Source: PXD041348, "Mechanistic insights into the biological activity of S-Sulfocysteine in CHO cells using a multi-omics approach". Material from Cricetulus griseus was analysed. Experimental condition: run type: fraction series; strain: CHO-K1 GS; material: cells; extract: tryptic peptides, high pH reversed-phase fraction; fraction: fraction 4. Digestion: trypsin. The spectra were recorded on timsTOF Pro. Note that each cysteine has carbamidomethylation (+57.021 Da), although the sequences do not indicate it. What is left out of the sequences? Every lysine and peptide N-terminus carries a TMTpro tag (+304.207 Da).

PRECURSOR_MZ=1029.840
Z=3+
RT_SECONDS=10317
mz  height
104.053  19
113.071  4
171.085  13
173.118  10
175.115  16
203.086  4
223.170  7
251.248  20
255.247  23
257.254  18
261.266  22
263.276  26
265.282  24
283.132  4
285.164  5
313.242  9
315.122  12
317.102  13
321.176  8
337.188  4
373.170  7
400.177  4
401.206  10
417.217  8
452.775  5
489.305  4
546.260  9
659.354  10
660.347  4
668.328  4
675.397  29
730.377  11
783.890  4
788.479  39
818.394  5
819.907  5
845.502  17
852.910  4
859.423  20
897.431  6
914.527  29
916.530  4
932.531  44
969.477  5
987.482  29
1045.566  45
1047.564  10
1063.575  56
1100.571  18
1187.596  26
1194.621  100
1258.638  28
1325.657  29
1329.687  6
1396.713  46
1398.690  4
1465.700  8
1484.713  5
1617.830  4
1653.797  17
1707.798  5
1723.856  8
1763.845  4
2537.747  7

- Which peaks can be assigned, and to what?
  y4 = 417.217 | y5 +E = 546.260 | y6 +L = 659.354 | y7 +A = 730.377 | y8 +E = 859.423 | y9 +Q = 987.482 | y10 +L = 1100.571 | y11 +S = 1187.596 | y12 +A = 1258.638 | y13 +A = 1329.687 | b2 +PS = 489.305 | b4 +SV = 675.397 | b5 +L = 788.479 | b6 +G = 845.502 | b7 +S = 932.531 | b8 +M = 1063.575 | b9 +M = 1194.621 | b10 +M = 1325.657 | b11 +A = 1396.713 | y3-H2O = 285.164 | y6-H2O++ = 321.176 | y9-H2O = 969.477 | y14-H2O = 1398.690 | b7-H2O = 914.527 | b8-H2O = 1045.566 | b12-H2O = 1465.700 | b14-H2O = 1653.797 | internal MA = 203.086 | M immonium = 104.053

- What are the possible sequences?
  PSSVLGSMMMASTSSAASLQEALENAGR (confidence 0.99)

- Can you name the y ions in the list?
  y4, y5, y6, y7, y8, y9, y10, y11, y12 and y13.

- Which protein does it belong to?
  Nuclear pore complex protein Nup155 (Nup155, A0A8C2N6I4), residues 2 to 29.

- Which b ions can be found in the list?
  b2, b4, b5, b6, b7, b8, b9, b10 and b11.